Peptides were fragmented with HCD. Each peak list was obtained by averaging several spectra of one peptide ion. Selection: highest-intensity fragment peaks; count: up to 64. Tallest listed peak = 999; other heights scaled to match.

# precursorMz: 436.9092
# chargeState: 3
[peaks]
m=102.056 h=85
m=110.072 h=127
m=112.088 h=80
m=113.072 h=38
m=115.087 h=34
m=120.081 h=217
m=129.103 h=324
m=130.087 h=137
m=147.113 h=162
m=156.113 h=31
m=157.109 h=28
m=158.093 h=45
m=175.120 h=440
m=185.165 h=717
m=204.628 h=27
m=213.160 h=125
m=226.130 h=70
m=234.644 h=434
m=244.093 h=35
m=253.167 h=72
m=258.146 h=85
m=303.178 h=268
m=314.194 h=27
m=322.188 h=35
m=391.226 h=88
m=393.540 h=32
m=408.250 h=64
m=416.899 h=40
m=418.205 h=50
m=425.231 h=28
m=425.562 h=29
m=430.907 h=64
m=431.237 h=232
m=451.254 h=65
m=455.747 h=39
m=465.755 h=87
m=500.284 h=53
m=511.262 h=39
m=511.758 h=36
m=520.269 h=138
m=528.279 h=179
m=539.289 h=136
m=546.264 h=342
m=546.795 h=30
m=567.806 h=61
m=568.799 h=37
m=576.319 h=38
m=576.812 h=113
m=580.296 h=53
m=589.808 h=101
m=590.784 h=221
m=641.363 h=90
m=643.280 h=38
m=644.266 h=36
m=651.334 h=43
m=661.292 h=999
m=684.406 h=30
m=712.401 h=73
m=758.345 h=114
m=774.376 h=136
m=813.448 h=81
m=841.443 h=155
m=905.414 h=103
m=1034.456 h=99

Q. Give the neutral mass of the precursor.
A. (m/z − 1.00728) × 3 = 1307.706 Da.

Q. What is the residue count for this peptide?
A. Peptide length = 10 residues.

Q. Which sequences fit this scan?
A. LREELAEHRR - 99%

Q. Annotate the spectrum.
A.
175.12 → y(1)
234.64 → y(3)^2
431.24 → p-NH3^3
528.28 → b(4)
841.44 → b(7)
520.27 → y(8)^2
110.07 → imm(H)
589.81 → y(9)-NH3^2
641.36 → b(5)
391.23 → y(6)^2
102.06 → imm(E)
813.45 → a(7)
112.09 → imm(R-NH3)
712.40 → b(6)
253.17 → b(2)-NH3
226.13 → y(3)-NH3^2
451.25 → y(3)-NH3
430.91 → p-H2O^3
567.81 → b(9)^2
500.28 → a(4)
580.30 → y(4)-NH3
158.09 → y(1)-NH3
651.33 → y(5)-NH3
455.75 → y(7)^2
511.76 → y(8)-NH3^2
684.41 → a(6)
157.11 → y(1)-H2O
314.19 → y(2)-NH3

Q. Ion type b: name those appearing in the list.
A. b4, b5, b6, b7 and b9.

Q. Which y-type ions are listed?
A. y1, y3, y6, y7 and y8.

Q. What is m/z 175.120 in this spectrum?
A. Ion y(1) is the peak at m/z 175.120: the last residue (R), charge 1+.